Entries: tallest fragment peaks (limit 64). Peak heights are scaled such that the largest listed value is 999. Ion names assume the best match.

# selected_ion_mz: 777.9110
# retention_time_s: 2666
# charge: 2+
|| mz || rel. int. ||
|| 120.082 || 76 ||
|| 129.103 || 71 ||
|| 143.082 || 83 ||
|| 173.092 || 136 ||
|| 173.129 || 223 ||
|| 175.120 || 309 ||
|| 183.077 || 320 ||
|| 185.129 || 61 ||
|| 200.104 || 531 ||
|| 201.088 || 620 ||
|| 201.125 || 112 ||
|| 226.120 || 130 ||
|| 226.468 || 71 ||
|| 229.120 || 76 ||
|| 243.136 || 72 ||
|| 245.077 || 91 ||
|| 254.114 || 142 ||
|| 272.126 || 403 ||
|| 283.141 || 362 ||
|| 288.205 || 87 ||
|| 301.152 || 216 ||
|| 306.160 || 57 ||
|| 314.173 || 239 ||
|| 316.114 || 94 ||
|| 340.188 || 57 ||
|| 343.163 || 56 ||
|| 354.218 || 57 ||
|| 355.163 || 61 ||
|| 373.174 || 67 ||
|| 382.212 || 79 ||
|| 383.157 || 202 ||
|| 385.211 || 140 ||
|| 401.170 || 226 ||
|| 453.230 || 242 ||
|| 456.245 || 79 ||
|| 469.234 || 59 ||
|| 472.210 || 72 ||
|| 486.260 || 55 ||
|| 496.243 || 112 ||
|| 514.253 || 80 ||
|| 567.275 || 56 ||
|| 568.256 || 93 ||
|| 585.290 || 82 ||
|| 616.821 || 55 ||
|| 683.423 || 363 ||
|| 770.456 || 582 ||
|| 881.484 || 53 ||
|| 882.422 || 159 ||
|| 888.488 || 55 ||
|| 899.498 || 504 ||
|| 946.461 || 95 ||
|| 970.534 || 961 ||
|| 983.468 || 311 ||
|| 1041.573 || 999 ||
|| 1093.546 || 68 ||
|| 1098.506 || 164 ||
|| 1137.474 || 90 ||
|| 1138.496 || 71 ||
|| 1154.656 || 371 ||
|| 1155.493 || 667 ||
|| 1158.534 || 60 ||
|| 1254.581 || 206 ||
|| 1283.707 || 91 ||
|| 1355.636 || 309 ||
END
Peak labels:
- internal AA, 143.082
- a2, 173.092
- y1, 175.120
- b2-18, 183.077
- internal LA, 185.129
- b2, 201.088
- internal PQ, 226.120
- internal EL, 243.136
- b3-18, 254.114
- b3, 272.126
- internal PQG, 283.141
- y2, 288.205
- internal AEL, 314.173
- a4, 373.174
- b4-18, 383.157
- internal AAEL, 385.211
- b4, 401.170
- a5, 486.260
- b5-18, 496.243
- b5, 514.253
- b6-18, 567.275
- b6, 585.290
- y6, 683.423
- y7, 770.456
- y8-18, 881.484
- y8, 899.498
- y9, 970.534
- y10, 1041.573
- y11, 1154.656
- y12, 1283.707
Putative peptide: EAAELAAESPQGLLR
Confidence in the match: 50%
Other possibilities: EAAELAAESPQGILR (confidence 50%)
I/L variants: identical fragment masses.
Observed mass: 1553.807 Da

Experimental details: Digestion protease: trypsin. The experiment used HCD for fragmentation.